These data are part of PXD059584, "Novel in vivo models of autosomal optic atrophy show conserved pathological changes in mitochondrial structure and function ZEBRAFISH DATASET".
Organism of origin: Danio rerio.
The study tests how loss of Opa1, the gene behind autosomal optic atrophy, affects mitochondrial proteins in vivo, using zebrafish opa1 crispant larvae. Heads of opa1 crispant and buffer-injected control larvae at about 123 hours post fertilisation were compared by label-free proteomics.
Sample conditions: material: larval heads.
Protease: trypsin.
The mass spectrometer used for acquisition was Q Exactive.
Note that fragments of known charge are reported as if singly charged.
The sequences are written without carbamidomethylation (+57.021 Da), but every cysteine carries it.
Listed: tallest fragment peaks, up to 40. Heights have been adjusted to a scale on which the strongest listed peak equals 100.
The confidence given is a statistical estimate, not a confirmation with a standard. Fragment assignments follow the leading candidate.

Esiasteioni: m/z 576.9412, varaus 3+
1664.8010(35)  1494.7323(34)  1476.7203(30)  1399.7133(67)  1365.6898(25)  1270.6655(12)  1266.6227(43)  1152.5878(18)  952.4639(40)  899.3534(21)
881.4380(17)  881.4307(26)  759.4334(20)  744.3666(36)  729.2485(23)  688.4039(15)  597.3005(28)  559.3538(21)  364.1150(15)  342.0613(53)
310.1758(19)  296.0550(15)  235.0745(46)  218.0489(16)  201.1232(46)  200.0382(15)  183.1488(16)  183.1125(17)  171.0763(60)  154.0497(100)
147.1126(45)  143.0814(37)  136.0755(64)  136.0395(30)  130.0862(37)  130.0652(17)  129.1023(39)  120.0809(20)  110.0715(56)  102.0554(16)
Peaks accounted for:
147.1126 → y1+
310.1758 → y2+
597.3005 → y4+
744.3666 → y5+
881.4307 → y6+
952.4639 → y7+
1152.5878 → y9+
1266.6227 → y10+
1365.6898 → y11+
1494.7323 → y12+
235.0745 → b2+
364.1150 → b3+
129.1023 → y1-H2O+
130.0862 → y1-NH3+
1476.7203 → y12-H2O+
171.0763 → b2-CH4SO+
183.1125 → int SL-H2O
201.1232 → int SL
102.0554 → E immonium
110.0715 → H immonium
120.0809 → F immonium
136.0755 → Y immonium
Likeliest peptide: SM(ox)EVNSLAHFWTYK
Confidence in the match: high, 99%
Modified residues: oxidation on M2; Theoretical neutral mass: 1727.7977 Da; Precursor error: +2.3 ppm; Cleavages seen: 10 of 13; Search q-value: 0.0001; Precursor neutral mass: 1727.802 Da